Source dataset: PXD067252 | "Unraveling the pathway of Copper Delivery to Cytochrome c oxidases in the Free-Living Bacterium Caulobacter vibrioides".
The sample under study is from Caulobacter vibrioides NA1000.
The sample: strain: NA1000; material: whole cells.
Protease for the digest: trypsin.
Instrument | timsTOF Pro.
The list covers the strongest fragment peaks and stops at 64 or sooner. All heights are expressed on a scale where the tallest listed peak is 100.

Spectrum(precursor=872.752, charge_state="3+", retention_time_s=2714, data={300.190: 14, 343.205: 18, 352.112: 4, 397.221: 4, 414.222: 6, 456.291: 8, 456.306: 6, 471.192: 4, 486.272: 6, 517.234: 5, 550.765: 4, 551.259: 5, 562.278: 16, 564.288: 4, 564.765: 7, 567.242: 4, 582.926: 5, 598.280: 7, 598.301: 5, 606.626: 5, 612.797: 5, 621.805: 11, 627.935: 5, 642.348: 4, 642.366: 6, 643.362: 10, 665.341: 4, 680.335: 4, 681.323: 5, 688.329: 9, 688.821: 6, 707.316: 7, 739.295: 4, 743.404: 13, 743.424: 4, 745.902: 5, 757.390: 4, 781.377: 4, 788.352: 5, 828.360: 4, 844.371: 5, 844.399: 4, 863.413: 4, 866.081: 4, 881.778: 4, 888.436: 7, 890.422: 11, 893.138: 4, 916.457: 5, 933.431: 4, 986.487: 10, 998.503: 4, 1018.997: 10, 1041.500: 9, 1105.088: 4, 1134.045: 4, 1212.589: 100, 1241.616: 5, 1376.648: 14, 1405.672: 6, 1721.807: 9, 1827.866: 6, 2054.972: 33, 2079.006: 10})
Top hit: LVSMMPEGPWLYPEDQTADLPAR - 0.90
Modified residues: none | Formula: C117H178N28O36S2 | Explained intensity: 48% | Bond coverage: 9 of 22 | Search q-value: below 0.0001 | Protein match: GTPase Era (era, B8H630) | Species: Caulobacter vibrioides | Neutral mass: 2615.234 Da
Peaks accounted for: 300.190 is b3; 343.205 is y3; 397.221 is int(PWL); 456.291 is y4; 562.278 is b5; 598.280 is y11-NH3(2+); 642.348 is y6; 680.335 is int(PEGPWL); 688.329 is y12(2+); 743.404 is y7; 986.487 is y9; 1018.997 is y18-H2O(2+); 1212.589 is y11; 1241.616 is b11; 2054.972 is y18